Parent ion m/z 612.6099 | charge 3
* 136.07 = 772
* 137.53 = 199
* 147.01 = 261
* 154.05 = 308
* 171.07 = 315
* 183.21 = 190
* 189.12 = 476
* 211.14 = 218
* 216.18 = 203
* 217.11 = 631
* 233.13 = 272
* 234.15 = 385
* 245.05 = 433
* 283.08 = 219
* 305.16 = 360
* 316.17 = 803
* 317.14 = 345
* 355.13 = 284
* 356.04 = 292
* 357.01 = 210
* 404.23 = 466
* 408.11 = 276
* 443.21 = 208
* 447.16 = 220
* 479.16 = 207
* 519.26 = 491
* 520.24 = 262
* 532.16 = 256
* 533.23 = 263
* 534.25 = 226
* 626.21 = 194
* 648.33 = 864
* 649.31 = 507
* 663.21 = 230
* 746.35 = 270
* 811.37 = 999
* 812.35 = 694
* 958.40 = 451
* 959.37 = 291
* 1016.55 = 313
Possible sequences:
#1 SEPFAMSQFYEDVASK | 99%
Calculated mass: 1834.8084 Da | Error: -0.3 ppm | Backbone bonds with an ion: 11 of 15 | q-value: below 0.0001 | Protein match: Uncharacterized protein (Tery_4593, Q10W05) | Species: Trichodesmium erythraeum | Residues the ladder does not order: S1-E2, P3-A5, S7-Q8
Peak annotations: 136.07 imm(Y), 147.01 y1, 189.12 a2, 216.18 y2-H2O, 217.11 b2, 234.15 y2, 305.16 y3, 404.23 y4, 443.21 b4-H2O, 519.26 y5, 532.16 b5, 648.33 y6, 663.21 b6, 811.37 y7, 958.40 y8, 959.37 y8 M+1

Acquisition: Sample: Trichodesmium erythraeum IMS101. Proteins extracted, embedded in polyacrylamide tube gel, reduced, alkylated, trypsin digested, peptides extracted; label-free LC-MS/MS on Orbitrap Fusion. Sample details: strain: IMS101. The proteins underwent trypsin digestion. The peptides were measured on Orbitrap Fusion. Low-resolution MS/MS; allow 0.5 m/z on fragment masses.